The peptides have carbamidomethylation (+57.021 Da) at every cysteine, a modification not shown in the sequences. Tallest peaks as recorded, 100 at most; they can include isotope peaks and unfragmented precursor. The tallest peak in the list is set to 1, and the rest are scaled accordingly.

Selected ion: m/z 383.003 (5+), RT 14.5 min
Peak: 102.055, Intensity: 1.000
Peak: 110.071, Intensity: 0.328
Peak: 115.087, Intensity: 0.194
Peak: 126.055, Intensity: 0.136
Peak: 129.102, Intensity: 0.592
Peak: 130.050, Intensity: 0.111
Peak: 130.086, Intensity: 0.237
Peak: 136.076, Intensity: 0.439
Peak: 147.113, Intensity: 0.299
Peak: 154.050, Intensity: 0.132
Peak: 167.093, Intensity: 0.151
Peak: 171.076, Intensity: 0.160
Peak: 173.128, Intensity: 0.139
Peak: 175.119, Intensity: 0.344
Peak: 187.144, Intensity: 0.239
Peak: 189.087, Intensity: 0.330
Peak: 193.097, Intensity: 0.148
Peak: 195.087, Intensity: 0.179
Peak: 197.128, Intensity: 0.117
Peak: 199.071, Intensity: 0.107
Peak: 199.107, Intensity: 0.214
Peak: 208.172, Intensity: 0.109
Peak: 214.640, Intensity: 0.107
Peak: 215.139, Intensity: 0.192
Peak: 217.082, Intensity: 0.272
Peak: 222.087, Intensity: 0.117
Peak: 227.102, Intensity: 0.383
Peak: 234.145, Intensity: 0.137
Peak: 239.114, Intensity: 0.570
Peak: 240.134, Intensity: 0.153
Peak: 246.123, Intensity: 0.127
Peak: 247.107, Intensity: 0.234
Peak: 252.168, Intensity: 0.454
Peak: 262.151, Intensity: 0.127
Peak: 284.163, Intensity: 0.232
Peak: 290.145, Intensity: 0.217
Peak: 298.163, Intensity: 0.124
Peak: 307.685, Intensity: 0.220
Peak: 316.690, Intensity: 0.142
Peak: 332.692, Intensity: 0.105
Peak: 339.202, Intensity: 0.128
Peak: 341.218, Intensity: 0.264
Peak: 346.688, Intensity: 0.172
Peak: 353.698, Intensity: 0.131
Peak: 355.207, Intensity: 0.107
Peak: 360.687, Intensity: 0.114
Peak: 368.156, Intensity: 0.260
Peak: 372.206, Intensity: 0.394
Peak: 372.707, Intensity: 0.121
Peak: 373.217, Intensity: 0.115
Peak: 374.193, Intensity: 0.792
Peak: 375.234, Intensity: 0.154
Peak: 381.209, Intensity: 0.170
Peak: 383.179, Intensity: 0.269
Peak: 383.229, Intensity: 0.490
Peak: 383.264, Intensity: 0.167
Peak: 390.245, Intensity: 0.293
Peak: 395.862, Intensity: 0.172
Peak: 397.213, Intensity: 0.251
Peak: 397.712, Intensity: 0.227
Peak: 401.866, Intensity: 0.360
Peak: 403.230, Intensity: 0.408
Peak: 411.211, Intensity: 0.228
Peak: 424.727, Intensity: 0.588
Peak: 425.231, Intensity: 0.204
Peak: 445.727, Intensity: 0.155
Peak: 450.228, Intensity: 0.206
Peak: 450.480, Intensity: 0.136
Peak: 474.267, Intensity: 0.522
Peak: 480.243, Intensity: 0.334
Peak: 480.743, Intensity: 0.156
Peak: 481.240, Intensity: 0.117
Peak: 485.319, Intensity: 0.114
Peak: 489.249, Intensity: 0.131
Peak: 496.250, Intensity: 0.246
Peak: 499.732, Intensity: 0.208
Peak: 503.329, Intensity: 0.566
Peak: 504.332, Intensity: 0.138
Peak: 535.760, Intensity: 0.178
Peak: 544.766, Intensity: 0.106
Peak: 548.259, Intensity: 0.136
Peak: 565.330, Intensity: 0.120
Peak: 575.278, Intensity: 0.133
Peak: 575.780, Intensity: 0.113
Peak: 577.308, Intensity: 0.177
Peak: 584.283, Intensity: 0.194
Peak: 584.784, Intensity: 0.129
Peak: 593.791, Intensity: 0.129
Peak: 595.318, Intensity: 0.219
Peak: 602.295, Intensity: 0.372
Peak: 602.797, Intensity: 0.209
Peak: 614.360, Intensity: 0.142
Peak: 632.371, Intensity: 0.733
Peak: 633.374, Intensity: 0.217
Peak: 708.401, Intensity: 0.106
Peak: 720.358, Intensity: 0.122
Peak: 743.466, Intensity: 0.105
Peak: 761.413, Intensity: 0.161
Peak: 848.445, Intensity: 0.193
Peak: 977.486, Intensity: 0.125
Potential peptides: {"ITHEKVPEESEELRSK": "99%"}
Calculated monoisotopic mass: 1909.9745 Da; Intensity explained: 47%; Cleavages seen: 11 of 15; Species: Homo sapiens; Measured neutral mass: 1909.979 Da; Residues the ladder does not order: I1-T2, H3-V6
Marked peaks: 102.06 is E immonium | 632.37 is y5 | 129.10 is y1-H2O | 424.73 is y7++ | 503.33 is y4 | 252.17 is y4++ | 403.23 is b7++ | 372.21 is y6-H2O++ | 602.30 is y10++ | 401.87 is y10+++ | 480.24 is y8-H2O++ | 110.07 is H immonium | 147.11 is y1 | 390.25 is y3 | 368.16 is internal THE | 496.25 is internal THEK | 187.14 is a2 | 130.09 is y1-NH3 | 307.69 is y5-H2O++ | 633.37 is y5 M+1 | 602.80 is y10++ M+1 | 425.23 is y7++ M+1 | 848.45 is y7 | 215.14 is b2 | 381.21 is y6++ | 761.41 is y6 | 480.74 is y8-H2O++ M+1 | 316.69 is y5++ | 614.36 is y5-H2O | 504.33 is y4 M+1 | 234.15 is y2 | 489.25 is y8++ | 977.49 is y8 | 372.71 is y6-H2O++ M+1 | 197.13 is b2-H2O | 481.24 is y8-H2O++ M+2 | 373.22 is y3-NH3 | 485.32 is y4-H2O | 708.40 is b6 | 544.77 is y9-H2O++

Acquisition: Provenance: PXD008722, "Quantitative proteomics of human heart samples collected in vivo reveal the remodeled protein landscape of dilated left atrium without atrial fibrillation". organism=Homo sapiens. Sample conditions: material: right atrium biopsy; clinical group: mitral valve regurgitation; fraction: 11. Protease for the digest: trypsin. Spectra were recorded on Q Exactive using HCD fragmentation.